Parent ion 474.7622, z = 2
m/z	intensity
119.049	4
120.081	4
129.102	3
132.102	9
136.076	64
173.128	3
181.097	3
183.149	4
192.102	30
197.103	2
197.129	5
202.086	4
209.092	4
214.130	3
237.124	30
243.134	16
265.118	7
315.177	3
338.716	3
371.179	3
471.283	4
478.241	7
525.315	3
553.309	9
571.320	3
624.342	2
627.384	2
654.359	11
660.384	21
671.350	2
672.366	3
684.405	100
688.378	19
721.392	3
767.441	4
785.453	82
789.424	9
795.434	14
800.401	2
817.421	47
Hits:
1. YTGRPIEL (confident)
Mods: none; Chemical formula: C43H69N11O13; Theoretical neutral mass: 947.5076 Da; Precursor error: +2.3 ppm; Share of listed intensity explained: 78%; Cleavages seen: 6 of 7; Species: Homo sapiens; Stretches of unproven order: P5-I6
Peak labels:
132.102: y(1)
136.076: Y immonium
214.130: internal GR
237.124: a(2)
243.134: y(2)-H2O
265.118: b(2)
315.177: internal TGR
471.283: y(4)
478.241: b(4)
627.384: y(5)
660.384: a(6)
671.350: b(6)-NH3
684.405: y(6)
688.378: b(6)
767.441: y(7)-H2O
785.453: y(7)
789.424: a(7)
800.401: b(7)-NH3
817.421: b(7)

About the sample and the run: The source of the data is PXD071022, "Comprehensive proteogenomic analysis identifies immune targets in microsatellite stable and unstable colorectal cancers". Sample: Homo sapiens. Conditions of this sample: material: primary tumor tissue (colon); clinical group: gastrointestinal stromal tumor; extract: HLA class I peptides (W6/32 immunoprecipitation). No enzymatic digestion preceded the measurement of these peptides. Instrument = Orbitrap Ascend.